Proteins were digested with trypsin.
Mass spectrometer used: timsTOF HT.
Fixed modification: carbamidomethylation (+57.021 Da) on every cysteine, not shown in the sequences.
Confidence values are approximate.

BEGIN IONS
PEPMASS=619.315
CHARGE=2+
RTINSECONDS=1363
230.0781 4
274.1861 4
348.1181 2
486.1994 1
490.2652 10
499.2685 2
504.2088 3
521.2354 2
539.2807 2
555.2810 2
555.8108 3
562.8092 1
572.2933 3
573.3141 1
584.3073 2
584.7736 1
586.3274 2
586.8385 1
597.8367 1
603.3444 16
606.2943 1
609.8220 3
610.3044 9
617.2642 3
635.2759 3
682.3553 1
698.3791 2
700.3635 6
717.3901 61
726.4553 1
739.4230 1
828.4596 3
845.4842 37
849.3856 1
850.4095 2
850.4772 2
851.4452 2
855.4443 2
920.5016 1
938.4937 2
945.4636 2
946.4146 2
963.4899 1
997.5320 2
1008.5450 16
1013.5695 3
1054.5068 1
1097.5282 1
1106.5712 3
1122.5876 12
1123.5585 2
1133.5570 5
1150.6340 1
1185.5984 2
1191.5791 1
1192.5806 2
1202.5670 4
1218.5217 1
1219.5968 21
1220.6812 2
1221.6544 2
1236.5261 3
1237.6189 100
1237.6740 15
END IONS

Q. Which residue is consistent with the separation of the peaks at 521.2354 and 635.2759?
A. Subtraction gives 114.0405, which matches the residue mass of asparagine (N) (114.0429).

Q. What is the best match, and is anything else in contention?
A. DNYKNLSEVR (confidence 0.99)

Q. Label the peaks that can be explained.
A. 230.0781 [b2]; 274.1861 [y2]; 490.2652 [y4]; 504.2088 [b4-NH3]; 521.2354 [b4]; 586.3274 [y5-NH3]; 603.3444 [y5]; 610.3044 [precursor-H2O++]; 617.2642 [b5-H2O]; 635.2759 [b5]; 700.3635 [y6-NH3]; 717.3901 [y6]; 828.4596 [y7-NH3]; 845.4842 [y7]; 946.4146 [b8-H2O]; 1008.5450 [y8]; 1122.5876 [y9]; 1237.6189 [precursor]

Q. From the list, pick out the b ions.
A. b2, b4 and b5.

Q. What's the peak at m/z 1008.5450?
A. The ion y8 gives the peak at m/z 1008.5450; it corresponds to the last 8 residues (YKNLSEVR), charge 1+.

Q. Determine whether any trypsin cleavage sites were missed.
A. 1 altogether: after K4.

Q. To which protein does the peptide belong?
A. Hemin receptor (D1631_13190, A0A3M7TKN5), residues 334 to 343 (not unique: other genes encoding it, 1).